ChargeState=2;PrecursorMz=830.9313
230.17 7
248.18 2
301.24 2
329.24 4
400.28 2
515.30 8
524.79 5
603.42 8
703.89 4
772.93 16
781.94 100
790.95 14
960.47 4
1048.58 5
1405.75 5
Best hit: (tmt)-VADNS(ph)FDAK(tmt)R
Confidence: strong, 90%
Elemental formula: C63[13C]8H116N17[15N]2O24P
Mass error: +5.6 ppm
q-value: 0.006
From protein: Nucleolar and coiled-body phosphoprotein 1 (NOLC1, Q14978)
Position in protein: 639-648
Residues whose order the peaks leave open: N4-D7, A8-R10
Ion assignments:
- 230.17: whole tag
- 301.24: a1
- 329.24: b1
- 400.28: b2
- 515.30: b3
- 524.79: y7-H3PO4^2
- 603.42: y3
- 781.94: precursor-H3PO4^2
- 960.47: b7-H3PO4
- 1048.58: y7-H3PO4

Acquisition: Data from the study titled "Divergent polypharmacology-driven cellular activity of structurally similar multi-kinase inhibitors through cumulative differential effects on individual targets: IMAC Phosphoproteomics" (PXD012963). The sample was obtained from Homo sapiens. The study compares two structurally related multi-kinase inhibitors, foretinib and cabozantinib, in lung cancer cells to explain their different anticancer activity. This dataset holds IMAC phosphoproteomics of H1155 cells treated with either drug or DMSO in duplicate, with all six samples combined in one TMT 6-plex pool and split into fractions. The sample: strain: NCI-H1155; material: cells; health: lung cancer cell line; dose: 1 µM; time: 3 h; extract: IMAC phosphopeptide enrichment; tmt channels: DMSO vehicle, foretinib, cabozantinib (duplicates each). The peptides result from digestion with trypsin. Instrument used: Q Exactive.